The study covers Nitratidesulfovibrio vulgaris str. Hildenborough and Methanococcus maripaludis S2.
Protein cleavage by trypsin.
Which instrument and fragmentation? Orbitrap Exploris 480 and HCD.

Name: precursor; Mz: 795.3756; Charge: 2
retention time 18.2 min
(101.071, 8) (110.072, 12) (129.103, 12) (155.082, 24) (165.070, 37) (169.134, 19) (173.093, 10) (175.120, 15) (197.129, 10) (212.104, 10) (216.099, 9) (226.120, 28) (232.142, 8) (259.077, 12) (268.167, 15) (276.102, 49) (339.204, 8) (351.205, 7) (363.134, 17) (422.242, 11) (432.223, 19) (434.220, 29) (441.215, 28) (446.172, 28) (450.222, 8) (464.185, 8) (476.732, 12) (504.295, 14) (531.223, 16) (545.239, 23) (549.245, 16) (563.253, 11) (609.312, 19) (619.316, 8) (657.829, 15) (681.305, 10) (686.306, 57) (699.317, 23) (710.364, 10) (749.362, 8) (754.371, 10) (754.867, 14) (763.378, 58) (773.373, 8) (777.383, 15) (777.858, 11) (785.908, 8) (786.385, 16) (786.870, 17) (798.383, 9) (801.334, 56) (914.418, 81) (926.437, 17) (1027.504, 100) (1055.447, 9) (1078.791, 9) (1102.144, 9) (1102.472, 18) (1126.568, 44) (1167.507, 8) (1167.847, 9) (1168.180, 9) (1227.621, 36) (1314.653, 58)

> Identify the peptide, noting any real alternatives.
M(ox)QSTVILDHDAMGR 99%

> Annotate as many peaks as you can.
y1 at 175.12 | y2 at 232.14 | y4 at 434.22 | y5 at 549.25 | y6 at 686.31 | y7 at 801.33 | y8 at 914.42 | y9 at 1027.50 | y10 at 1126.57 | y11 at 1227.62 | y12 at 1314.65 | y12 2+ at 657.83 | b2 at 276.10 | b3 at 363.13 | b4 at 464.19 | b5 at 563.25 | b2-CH4SO at 212.10 | b2-NH3 at 259.08 | b4-H2O at 446.17 | b5-H2O at 545.24 | b13-H2O 2+ at 699.32 | parent-CH4SO 2+ at 763.38 | parent-NH3 2+ at 786.87 | int QS at 216.10 | immonium Q at 101.07 | immonium H at 110.07

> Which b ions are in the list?
b2, b3, b4 and b5.

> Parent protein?
Bifunctional protein PyrR (pyrR, Q72CA0, Nitratidesulfovibrio vulgaris), residues 1 to 14.

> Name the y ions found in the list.
y1, y2, y4, y5, y6, y7, y8, y9, y10, y11 and y12.